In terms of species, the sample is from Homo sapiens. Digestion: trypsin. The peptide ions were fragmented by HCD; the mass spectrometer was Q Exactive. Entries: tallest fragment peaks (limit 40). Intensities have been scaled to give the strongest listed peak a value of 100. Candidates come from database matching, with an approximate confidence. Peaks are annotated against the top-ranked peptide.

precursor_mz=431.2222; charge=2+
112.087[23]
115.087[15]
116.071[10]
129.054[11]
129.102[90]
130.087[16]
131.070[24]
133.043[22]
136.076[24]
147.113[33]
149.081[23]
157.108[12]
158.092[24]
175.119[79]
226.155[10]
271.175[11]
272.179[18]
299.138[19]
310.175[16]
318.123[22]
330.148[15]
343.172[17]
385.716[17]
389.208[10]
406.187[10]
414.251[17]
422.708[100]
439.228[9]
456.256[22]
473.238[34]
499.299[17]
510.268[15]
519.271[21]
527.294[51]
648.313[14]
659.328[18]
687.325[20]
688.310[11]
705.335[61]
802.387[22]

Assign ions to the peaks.
422.708 parent-NH3 2+, 175.119 y1, 705.335 y6, 527.294 b5, 158.092 y1-NH3, 112.087 R-NH3 immonium, 456.256 b4, 318.123 y2-NH3, 133.043 C(cam) immonium, 519.271 y4, 687.325 b6, 659.328 a6, 499.299 a5, 343.172 b3, 510.268 b5-NH3, 648.313 y5, 157.108 y1-H2O, 688.310 y6-NH3, 406.187 y3, 439.228 b4-NH3

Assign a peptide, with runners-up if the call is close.
RGEIAC[+57.0215]R - 99%

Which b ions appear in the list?
b3, b4, b5 and b6.

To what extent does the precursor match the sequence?
Taking 431.2216 as the calculated m/z, the error equals +1.4 ppm.